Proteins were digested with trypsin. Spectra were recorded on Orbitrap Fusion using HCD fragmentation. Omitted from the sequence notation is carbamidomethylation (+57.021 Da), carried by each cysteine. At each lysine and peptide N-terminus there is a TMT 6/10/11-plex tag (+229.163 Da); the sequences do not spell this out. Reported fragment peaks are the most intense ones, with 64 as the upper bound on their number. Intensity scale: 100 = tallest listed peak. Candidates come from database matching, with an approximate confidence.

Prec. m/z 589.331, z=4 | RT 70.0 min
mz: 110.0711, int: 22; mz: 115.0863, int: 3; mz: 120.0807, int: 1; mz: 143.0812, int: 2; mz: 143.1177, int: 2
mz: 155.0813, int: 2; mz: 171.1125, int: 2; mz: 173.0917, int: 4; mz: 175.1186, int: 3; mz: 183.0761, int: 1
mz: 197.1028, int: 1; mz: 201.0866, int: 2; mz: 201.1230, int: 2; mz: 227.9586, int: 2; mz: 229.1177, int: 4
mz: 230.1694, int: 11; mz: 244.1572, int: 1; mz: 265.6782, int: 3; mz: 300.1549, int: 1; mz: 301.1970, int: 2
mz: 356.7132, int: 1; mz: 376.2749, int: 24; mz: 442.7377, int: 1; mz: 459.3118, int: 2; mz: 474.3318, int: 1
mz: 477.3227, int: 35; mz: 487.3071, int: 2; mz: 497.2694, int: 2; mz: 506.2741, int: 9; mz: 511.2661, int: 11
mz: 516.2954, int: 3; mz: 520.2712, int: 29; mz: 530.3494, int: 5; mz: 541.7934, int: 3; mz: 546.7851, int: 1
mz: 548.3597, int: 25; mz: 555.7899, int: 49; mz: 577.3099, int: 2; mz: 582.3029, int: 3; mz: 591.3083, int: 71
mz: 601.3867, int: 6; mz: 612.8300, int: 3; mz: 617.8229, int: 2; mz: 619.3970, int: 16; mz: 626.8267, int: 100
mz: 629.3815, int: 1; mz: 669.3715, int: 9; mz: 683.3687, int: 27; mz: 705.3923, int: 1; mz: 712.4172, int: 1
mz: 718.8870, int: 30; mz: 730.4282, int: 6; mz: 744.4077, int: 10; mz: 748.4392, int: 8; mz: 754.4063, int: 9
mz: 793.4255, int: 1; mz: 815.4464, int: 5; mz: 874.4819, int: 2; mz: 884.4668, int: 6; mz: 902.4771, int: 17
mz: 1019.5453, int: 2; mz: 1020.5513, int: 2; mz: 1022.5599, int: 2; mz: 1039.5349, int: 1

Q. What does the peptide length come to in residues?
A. It has 21 residues.

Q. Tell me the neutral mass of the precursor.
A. 2353.295 Da, found by subtracting 1.00728 from the m/z and multiplying the difference by 4.

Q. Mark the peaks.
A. 626.8267 -> b(12) 2+, 591.3083 -> b(11) 2+, 555.7899 -> b(10) 2+, 477.3227 -> y(2), 718.8870 -> b(14) 2+, 520.2712 -> b(9) 2+, 683.3687 -> b(13) 2+, 548.3597 -> y(3), 376.2749 -> y(1), 110.0711 -> immonium H, 902.4771 -> b(8), 619.3970 -> y(4), 511.2661 -> b(9)-H2O 2+, 230.1694 -> intact tag, 744.4077 -> b(6), 754.4063 -> b(15) 2+, 748.4392 -> y(5), 730.4282 -> y(5)-H2O, 601.3867 -> y(4)-H2O, 884.4668 -> b(8)-H2O, 815.4464 -> b(7), 530.3494 -> y(3)-H2O, 229.1177 -> internal-ID, 173.0917 -> internal-AT, 582.3029 -> b(11)-H2O 2+, 516.2954 -> b(4), 115.0863 -> internal-AA-CO, 265.6782 -> y(3)-H2O 2+, 143.1177 -> internal-AV-CO, 143.0812 -> internal-AA, 201.1230 -> internal-ID-CO, 874.4819 -> a(8), 171.1125 -> internal-AV, 459.3118 -> y(2)-H2O, 617.8229 -> b(12)-H2O 2+, 201.0866 -> internal-EA, 301.1970 -> y(4)-H2O 2+, 155.0813 -> internal-AT-H2O, 300.1549 -> internal-IDA, 629.3815 -> b(5), 1039.5349 -> b(9), 183.0761 -> internal-EA-H2O, 546.7851 -> b(10)-H2O 2+

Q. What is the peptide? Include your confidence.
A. GAGTIDASHAAAIAAVEAATK
Conf.: firm
Close rivals: nothing close

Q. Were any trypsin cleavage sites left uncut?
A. No.

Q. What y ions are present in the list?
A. y1, y2, y3, y4 and y5.

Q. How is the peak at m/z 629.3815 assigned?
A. m/z 629.3815 = b(5); the first 5 residues (GAGTI), charge 1+.